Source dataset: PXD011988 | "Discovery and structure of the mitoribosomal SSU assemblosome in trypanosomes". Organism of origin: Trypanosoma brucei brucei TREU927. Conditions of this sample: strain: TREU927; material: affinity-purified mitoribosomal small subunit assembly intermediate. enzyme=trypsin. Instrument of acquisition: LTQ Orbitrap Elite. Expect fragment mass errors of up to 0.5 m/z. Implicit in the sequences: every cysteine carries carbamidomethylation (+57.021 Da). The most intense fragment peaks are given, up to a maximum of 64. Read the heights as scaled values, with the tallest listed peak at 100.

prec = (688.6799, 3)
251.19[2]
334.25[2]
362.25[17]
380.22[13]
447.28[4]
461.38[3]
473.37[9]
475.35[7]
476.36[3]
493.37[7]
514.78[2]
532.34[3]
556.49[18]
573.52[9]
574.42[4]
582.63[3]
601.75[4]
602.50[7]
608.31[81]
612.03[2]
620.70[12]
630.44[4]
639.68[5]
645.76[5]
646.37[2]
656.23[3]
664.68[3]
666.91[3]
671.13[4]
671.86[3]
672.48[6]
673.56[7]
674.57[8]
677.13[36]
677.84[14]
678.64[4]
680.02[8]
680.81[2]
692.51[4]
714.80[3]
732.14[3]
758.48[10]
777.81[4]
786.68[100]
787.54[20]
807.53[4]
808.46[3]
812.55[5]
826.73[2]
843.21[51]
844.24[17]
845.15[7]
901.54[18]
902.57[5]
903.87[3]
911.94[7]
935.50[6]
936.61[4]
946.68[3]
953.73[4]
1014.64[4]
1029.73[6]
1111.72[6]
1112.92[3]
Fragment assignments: 786.68 [y15^2]; 608.31 [y17^3]; 843.21 [y16^2]; 556.49 [y11^2]; 901.54 [y9]; 362.25 [b3-H2O]; 677.84 [y13^2]; 380.22 [b3]; 620.70 [y12^2]; 573.52 [b10-H2O^2]; 475.35 [b4-H2O]; 673.56 [y6]; 493.37 [b4]; 1111.72 [y11]; 935.50 [b8-H2O]; 902.57 [y9 M+1]; 692.51 [b6-H2O]; 807.53 [b7-H2O]; 1014.64 [y10]; 582.63 [b10^2]; 532.34 [b5-H2O]; 732.14 [b14^2]
Possible identities:
- ELHIGCDKPLGGNANEIAR (0.99)
Modified residues: only the fixed ones; Molecular formula: C86H142N28O29S; Error: -1.9 ppm; Intensity explained: 62%; Bonds covered: 10 of 18; Protein match: Uncharacterized protein (Tb07.28B13.550, Q57WG6); Position in protein: 88-106; Organism: Trypanosoma brucei